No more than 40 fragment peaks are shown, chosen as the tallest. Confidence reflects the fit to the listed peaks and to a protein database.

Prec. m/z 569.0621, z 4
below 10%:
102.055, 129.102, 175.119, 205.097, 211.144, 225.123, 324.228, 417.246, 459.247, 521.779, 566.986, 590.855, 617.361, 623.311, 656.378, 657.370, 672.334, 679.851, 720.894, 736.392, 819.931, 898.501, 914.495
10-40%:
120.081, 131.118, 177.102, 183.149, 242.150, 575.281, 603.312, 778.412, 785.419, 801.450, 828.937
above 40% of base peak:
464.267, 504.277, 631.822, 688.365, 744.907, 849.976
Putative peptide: LQGFEPILLGYDHFLARQR
Conf.: 99%
Other possibilities: none
Modified residues: none | Monoisotopic mass: 2272.2117 Da | Intensity explained: 78% | Backbone bonds with an ion: 11 of 18 | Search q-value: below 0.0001 | Residues whose order the peaks leave open: L1-Q2, G3-F4, H13-Q18
Identified fragments: 631.822 [y10++], 688.365 [y11++], 744.907 [y12++], 464.267 [y7++], 849.976 [y14++], 785.419 [b7], 575.281 [b5], 177.102 [GF-CO internal], 242.150 [b2], 801.450 [y13++], 183.149 [PI-CO internal], 120.081 [Imm-F], 603.312 [y9++], 205.097 [GF internal], 566.986 [y14+++], 672.334 [b6], 623.311 [y10-NH3++], 175.119 [y1], 736.392 [y12-NH3++], 459.247 [y11+++], 102.055 [Imm-E], 211.144 [PI internal], 679.851 [y11-NH3++], 521.779 [y8++], 898.501 [b8], 225.123 [b2-NH3], 914.495 [y15++], 324.228 [PIL internal]

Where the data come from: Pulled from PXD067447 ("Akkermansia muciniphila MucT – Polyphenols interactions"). Taxon: Akkermansia muciniphila ATCC BAA-835. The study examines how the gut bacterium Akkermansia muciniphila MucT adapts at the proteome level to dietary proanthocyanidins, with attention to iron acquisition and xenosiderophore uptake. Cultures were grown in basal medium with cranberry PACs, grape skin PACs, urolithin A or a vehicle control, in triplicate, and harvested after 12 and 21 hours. Conditions of this sample: strain: MucT (ATCC BAA-835); material: cells; medium: basal medium; treatment: vehicle control; time: 21 h. The protease here was trypsin. Which instrument and fragmentation? Orbitrap Exploris 480 and HCD.